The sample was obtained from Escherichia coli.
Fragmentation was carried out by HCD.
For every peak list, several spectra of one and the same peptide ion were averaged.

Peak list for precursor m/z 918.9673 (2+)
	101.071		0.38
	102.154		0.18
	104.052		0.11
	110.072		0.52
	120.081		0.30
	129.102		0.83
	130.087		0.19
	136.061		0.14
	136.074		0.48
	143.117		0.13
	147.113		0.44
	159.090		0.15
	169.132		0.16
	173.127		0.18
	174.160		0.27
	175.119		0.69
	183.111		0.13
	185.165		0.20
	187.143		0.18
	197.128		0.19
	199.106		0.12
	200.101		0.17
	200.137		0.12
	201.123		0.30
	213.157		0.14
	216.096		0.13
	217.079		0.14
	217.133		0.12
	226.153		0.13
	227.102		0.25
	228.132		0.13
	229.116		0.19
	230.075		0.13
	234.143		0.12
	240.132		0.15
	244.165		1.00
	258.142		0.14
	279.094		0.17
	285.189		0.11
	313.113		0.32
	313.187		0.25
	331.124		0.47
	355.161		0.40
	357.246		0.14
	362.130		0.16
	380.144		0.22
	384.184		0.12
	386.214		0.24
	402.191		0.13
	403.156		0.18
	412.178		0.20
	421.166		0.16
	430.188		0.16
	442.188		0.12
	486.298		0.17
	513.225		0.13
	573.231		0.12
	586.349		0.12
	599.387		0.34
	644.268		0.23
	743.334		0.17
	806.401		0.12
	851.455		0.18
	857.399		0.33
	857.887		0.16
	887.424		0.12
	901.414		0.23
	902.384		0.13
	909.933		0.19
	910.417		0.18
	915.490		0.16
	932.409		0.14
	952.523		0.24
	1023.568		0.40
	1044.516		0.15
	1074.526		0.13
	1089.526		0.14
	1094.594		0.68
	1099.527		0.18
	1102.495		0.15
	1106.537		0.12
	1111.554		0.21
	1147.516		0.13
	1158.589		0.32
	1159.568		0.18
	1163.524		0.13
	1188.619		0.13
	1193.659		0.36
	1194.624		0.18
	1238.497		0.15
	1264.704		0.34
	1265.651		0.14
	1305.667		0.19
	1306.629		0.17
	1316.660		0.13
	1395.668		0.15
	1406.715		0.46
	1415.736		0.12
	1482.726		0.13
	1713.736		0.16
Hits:
#1 PEQSMAVAATHDLPTLR - firm, 99%
Modified residues: none
Theoretical neutral mass: 1835.9200 Da
Intensity explained: 28%
Protein's organism: Escherichia coli
Ion assignments:
ion	m/z
Q immonium	101.071
M immonium	104.052
H immonium	110.072
y1	175.119
a2	199.106
b2	227.102
int. AVAA	313.187
b3	355.161
b4	442.188
y4	486.298
b5	573.231
y5	599.387
b6	644.268
b7	743.334
y7	851.455
y8	952.523
y9	1023.568
y10	1094.594
y11	1193.659
y12	1264.704